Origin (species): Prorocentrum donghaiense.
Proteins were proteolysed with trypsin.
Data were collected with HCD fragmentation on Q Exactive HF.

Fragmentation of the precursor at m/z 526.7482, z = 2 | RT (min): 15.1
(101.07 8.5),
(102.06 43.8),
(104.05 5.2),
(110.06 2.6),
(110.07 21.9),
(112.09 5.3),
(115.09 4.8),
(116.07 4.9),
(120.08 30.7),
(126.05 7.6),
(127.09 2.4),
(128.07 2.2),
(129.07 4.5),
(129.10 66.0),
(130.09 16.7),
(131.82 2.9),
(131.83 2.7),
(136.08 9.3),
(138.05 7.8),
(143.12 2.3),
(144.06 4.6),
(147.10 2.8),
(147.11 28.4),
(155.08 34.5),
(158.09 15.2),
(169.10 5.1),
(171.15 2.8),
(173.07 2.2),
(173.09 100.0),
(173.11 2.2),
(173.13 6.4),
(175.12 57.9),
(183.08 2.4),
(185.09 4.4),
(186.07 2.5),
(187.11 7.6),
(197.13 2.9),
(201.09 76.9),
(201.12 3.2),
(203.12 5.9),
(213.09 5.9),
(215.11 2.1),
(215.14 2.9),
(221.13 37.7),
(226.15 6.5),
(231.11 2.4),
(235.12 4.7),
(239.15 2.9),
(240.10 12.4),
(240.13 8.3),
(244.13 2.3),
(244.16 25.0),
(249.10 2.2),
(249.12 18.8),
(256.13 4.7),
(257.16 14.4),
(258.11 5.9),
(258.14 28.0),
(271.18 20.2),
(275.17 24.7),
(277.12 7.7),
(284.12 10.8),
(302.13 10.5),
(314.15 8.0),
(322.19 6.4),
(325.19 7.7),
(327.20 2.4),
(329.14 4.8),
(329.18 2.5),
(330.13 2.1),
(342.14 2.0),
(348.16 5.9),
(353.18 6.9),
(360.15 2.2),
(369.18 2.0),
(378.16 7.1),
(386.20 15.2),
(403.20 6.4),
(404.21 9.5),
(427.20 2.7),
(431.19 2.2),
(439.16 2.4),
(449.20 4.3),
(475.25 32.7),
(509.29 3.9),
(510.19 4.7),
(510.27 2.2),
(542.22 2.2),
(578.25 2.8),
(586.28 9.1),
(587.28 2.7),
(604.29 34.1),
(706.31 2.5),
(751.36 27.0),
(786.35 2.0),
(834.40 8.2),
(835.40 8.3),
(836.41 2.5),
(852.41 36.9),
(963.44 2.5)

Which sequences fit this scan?
* AETFEAEQK, 99%

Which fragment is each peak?
- 101.07: imm. Q
- 102.06: imm. E
- 120.08: imm. F
- 129.10: y(1)-H2O
- 130.09: y(1)-NH3
- 147.11: y(1)
- 173.09: a(2)
- 183.08: b(2)-H2O
- 201.09: b(2)
- 221.13: TF-CO internal
- 231.11: TF-H2O internal
- 240.10: EQ-H2O internal
- 249.12: TF internal
- 257.16: y(2)-H2O
- 258.11: EQ internal
- 258.14: y(2)-NH3
- 275.17: y(2)
- 277.12: FE internal
- 284.12: b(3)-H2O
- 302.13: b(3)
- 329.14: AEQ internal
- 330.13: EAE internal
- 348.16: FEA internal
- 360.15: ETF-H2O internal
- 378.16: ETF internal
- 386.20: y(3)-H2O
- 404.21: y(3)
- 431.19: b(4)-H2O
- 449.20: b(4)
- 475.25: y(4)
- 578.25: b(5)
- 586.28: y(5)-H2O
- 604.29: y(5)
- 751.36: y(6)
- 834.40: y(7)-H2O
- 835.40: y(7)-H2O 13C
- 852.41: y(7)
- 963.44: y(8)-H2O

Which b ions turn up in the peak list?
b2, b3, b4 and b5.